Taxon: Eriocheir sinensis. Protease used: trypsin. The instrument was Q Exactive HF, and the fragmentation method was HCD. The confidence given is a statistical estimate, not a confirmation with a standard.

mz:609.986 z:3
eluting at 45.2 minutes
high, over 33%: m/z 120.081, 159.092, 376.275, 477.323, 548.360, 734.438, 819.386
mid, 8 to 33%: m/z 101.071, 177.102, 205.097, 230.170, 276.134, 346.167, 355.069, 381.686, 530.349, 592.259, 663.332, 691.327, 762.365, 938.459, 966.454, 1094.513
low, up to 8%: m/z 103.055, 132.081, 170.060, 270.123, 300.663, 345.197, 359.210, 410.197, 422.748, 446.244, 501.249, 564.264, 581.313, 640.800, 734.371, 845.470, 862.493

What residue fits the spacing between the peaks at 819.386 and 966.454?
The gap amounts to 147.068; the matching residue is phenylalanine (F) at residue mass 147.068.

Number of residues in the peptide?
12 residues long.

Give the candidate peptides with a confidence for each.
(+229.16)-DSC(+57.02)VAGFQWATK(+229.16)
Posterior probability: 99%

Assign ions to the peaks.
101.071 is Imm-Q | 120.081 is Imm-F | 159.092 is Imm-W | 177.102 is internal GF-CO | 205.097 is internal GF | 230.170 is cleaved tag | 276.134 is internal FQ | 345.197 is b1 | 359.210 is y4-NH3 2+ | 376.275 is y1 | 422.748 is y5-H2O 2+ | 477.323 is y2 | 530.349 is y3-H2O | 548.360 is y3 | 564.264 is a3 | 592.259 is b3 | 663.332 is a4 | 691.327 is b4 | 734.371 is a5 | 734.438 is y4 | 762.365 is b5 | 819.386 is b6 | 845.470 is y5-NH3 | 862.493 is y5 | 938.459 is a7 | 966.454 is b7 | 1094.513 is b8